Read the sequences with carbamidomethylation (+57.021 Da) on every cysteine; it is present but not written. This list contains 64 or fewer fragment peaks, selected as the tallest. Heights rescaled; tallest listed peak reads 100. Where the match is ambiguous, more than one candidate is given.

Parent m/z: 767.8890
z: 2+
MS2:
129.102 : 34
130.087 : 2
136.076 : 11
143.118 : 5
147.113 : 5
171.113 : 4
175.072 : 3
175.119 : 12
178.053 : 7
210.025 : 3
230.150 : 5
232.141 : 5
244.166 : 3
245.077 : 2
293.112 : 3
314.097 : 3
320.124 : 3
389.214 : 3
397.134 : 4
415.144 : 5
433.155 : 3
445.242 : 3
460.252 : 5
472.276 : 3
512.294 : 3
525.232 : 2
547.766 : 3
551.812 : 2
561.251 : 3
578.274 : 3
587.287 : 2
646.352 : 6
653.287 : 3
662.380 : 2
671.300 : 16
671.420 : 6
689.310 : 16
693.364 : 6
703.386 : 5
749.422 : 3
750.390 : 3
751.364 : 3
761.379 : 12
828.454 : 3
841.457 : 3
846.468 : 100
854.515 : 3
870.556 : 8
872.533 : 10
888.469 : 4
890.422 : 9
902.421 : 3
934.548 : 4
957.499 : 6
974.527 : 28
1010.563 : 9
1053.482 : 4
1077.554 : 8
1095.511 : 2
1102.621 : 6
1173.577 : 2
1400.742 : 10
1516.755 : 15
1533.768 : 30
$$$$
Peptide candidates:
- EDSTKQPSTSSLVR, 99%
Calculated monoisotopic mass: 1533.7635 Da
Error: -0.0 ppm
Share of listed intensity explained: 44%
Bond coverage: 7 of 13
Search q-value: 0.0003
Protein: rRNA biogenesis protein RRP5 (RRP5, Q05022)
Position in protein: 18-31
Taxon: Saccharomyces cerevisiae
Precursor neutral mass: 1533.763 Da
Order not fixed by the main ion series: E1-D2, S3-T4, T9-V13
What each peak is:
| m/z | ion |
|---|---|
| 175.119 | y1 |
| 662.380 | y6 |
| 749.422 | y7 |
| 846.468 | y8 |
| 974.527 | y9 |
| 1102.621 | y10 |
| 551.812 | y10(2+) |
| 245.077 | b2 |
| 433.155 | b4 |
| 561.251 | b5 |
| 689.310 | b6 |
| 828.454 | y8-H2O |
| 957.499 | y9-NH3 |
| 314.097 | b3-H2O |
| 415.144 | b4-H2O |
| 671.300 | b6-H2O |
| 175.072 | internal SS |
| 230.150 | internal TK |
| 445.242 | internal STKQ |

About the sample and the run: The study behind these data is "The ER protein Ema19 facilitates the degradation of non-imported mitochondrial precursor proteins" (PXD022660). The study's record names Chlamydomonas reinhardtii and Saccharomyces cerevisiae. Experimental condition: material: cell lysate; medium: full medium with 2% glucose; extract: GFP-Trap co-immunoprecipitation, on-bead tryptic digest. The proteins underwent trypsin digestion. Analysis was carried out on Q Exactive HF. The peak lists were processed by MaxQuant, which moves fragments of known charge to their 1+ m/z.